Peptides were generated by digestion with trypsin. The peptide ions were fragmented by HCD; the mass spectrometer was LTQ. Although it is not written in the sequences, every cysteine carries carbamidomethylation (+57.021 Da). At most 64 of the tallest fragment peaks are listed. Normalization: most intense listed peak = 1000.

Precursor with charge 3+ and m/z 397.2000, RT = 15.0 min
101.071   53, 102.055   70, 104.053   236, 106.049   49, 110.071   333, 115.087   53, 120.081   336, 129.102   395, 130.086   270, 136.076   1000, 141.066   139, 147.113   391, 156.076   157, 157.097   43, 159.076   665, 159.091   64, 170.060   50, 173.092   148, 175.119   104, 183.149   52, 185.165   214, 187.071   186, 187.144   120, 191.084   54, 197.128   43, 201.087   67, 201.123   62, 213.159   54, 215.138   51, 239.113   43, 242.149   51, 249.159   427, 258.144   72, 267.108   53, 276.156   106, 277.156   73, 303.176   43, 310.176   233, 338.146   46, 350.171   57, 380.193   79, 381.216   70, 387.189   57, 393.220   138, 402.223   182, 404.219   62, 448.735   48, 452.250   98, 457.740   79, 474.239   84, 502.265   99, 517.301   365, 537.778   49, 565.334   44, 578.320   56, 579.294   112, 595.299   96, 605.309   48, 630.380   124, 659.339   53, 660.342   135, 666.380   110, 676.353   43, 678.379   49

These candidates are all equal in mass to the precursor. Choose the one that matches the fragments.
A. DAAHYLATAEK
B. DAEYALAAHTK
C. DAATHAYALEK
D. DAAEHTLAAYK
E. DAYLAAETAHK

DAAEHTLAAYK, labeled D. A count of matched b and y ions gives 5 for A, 4 for B, 5 for C, 10 for D and 4 for E.

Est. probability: 99%
Peak assignments: 147.113 y1, 310.176 y2, 381.216 y3, 452.250 y4, 565.334 y5, 666.380 y6, 402.223 y7^2+, 502.265 y9^2+, 537.778 y10^2+, 187.071 b2, 129.102 y1-H2O, 130.086 y1-NH3, 393.220 y7-H2O^2+, 457.740 y8-H2O^2+, 159.076 a2, 595.299 precursor^2+, 173.092 int(AE-CO), 187.144 int(TL-CO), 197.128 int(TL-H2O), 201.087 int(AE), 215.138 int(TL), 239.113 int(HT), 267.108 int(EH), 338.146 int(AEH), 102.055 E immonium, 110.071 H immonium, 136.076 Y immonium